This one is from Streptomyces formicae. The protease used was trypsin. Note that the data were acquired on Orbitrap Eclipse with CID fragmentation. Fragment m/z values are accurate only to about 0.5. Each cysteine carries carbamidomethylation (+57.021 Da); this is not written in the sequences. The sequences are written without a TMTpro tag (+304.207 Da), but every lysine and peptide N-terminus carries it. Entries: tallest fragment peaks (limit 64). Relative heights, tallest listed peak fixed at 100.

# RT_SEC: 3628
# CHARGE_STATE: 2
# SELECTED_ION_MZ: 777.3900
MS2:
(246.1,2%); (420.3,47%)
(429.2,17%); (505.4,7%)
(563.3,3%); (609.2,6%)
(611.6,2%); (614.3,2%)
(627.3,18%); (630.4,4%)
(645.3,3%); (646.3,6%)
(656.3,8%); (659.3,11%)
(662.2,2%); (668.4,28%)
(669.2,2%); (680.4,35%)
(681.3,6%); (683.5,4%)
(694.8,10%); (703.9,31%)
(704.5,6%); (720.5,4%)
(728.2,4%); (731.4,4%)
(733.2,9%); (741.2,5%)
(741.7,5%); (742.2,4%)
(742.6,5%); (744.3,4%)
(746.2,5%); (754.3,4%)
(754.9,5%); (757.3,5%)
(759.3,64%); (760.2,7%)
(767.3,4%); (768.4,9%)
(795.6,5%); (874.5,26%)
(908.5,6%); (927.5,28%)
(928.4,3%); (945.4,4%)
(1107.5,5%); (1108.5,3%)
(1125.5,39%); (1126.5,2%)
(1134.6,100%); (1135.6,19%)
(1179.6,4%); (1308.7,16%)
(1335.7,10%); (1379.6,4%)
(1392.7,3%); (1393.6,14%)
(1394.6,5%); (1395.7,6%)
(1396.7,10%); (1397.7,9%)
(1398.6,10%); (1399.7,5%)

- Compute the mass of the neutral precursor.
  A neutral mass of 1552.765 Da follows from (m/z − 1.00728) × 2.

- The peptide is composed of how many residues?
  Residues: 11.

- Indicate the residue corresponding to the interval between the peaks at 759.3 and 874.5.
  The spacing of 115.2 matches aspartate (D), whose residue mass is 115.0.

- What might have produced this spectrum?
  - DPELDAYAEAR | near certain, 99%

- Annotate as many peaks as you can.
  1134.6	y10
759.3	b4
420.3	b1
680.4	y6
927.5	b6-H2O
874.5	b5
1135.6	y10 M+1
429.2	y4-NH3
1308.7	b9
768.4	prec-H2O++
760.2	b4 M+1
908.5	y8
681.3	y6 M+1
646.3	b3
609.2	y5
731.4	a4
945.4	b6
1379.6	b10
1179.6	b8
928.4	b6-H2O M+1
246.1	y2

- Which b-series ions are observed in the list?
  b1, b3, b4, b5, b6, b8, b9 and b10.

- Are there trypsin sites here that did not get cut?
  None were missed.

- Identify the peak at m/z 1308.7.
  The ion b9 gives the peak at m/z 1308.7; it corresponds to the first 9 residues (DPELDAYAE), charge 1+.